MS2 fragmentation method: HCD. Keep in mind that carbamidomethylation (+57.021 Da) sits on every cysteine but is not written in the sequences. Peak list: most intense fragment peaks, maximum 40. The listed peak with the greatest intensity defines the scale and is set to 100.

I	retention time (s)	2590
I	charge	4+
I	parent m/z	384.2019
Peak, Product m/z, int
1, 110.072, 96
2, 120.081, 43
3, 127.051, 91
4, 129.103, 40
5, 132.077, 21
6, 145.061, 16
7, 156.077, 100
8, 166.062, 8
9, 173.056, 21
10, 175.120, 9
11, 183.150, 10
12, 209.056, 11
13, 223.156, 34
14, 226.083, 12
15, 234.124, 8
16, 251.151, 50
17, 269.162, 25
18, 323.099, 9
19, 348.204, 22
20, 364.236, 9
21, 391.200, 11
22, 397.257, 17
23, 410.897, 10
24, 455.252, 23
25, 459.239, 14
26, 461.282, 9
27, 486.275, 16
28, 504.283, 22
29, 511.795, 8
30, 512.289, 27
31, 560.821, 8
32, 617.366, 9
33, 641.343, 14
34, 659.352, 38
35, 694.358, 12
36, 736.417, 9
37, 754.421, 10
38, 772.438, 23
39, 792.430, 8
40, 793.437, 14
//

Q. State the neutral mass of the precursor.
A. With 1.00728 as the proton mass, (m/z − 1.00728) × 4 = 1532.778 Da.

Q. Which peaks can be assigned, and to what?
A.
m/z 156.077: y1
m/z 269.162: y2
m/z 397.257: y3
m/z 512.289: y4
m/z 659.352: y5
m/z 772.438: y6
m/z 455.252: y7++
m/z 511.795: y8++
m/z 173.056: b2
m/z 251.151: y2-H2O
m/z 641.343: y5-H2O
m/z 754.421: y6-H2O
m/z 145.061: a2
m/z 348.204: int PLH
m/z 364.236: int LHI
m/z 391.200: int FDK
m/z 504.283: int IFDK
m/z 110.072: imm H
m/z 120.081: imm F

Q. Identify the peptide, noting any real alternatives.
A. GDNQPLHIFDKLH (confidence 99%)

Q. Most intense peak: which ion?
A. The m/z 156.077 peak is y1, meaning the last residue (H), charge 1+.

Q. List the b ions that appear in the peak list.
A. b2.

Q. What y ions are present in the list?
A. y1, y2, y3, y4, y5, y6, y7 and y8.

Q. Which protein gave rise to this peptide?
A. Peptidylprolyl isomerase domain and WD repeat-containing protein 1 (PPWD1, Q96BP3), residues 210 to 222.